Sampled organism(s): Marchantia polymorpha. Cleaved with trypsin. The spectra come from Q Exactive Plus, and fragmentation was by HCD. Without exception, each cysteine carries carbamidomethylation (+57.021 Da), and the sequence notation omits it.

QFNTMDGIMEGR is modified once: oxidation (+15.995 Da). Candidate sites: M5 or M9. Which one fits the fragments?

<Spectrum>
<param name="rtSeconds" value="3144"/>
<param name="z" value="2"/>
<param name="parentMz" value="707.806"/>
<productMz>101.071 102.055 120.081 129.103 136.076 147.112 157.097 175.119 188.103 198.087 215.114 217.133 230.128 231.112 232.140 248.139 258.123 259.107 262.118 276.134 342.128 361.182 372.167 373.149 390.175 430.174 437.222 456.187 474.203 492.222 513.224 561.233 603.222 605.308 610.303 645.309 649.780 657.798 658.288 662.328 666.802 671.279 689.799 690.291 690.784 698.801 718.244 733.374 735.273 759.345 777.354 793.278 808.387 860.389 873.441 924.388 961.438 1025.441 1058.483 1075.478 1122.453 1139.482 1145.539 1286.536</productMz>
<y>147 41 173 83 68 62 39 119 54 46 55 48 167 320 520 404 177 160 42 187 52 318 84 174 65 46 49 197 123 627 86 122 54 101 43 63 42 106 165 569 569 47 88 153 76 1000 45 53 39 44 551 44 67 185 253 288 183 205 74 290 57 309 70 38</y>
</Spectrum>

The modified site is M5, giving QFNTM[+15.9949]DGIMEGR. ion(s): y4 at 492.222, y6 at 662.328 and y7 at 777.354 | fits: M5 | does not fit: M9.

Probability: 99%
Labelled peaks: 101.071 [a1] | 102.055 [imm(E)] | 120.081 [imm(F)] | 175.119 [y1] | 215.114 [y2-NH3] | 232.140 [y2] | 248.139 [a2] | 258.123 [b2-H2O] | 259.107 [b2-NH3] | 262.118 [internal-FN] | 276.134 [b2] | 361.182 [y3] | 372.167 [b3-H2O] | 373.149 [b3-NH3] | 390.175 [b3] | 492.222 [y4] | 513.224 [y9 2+] | 561.233 [y10-H2O 2+] | 605.308 [y5] | 662.328 [y6] | 698.801 [prec-H2O 2+] | 735.273 [b6-H2O] | 759.345 [y7-H2O] | 777.354 [y7] | 793.278 [b7-NH3] | 860.389 [y8-CH4SO] | 924.388 [y8] | 961.438 [y9-CH4SO] | 1025.441 [y9] | 1075.478 [y10-CH4SO] | 1122.453 [y10-NH3] | 1139.482 [y10] | 1286.536 [y11]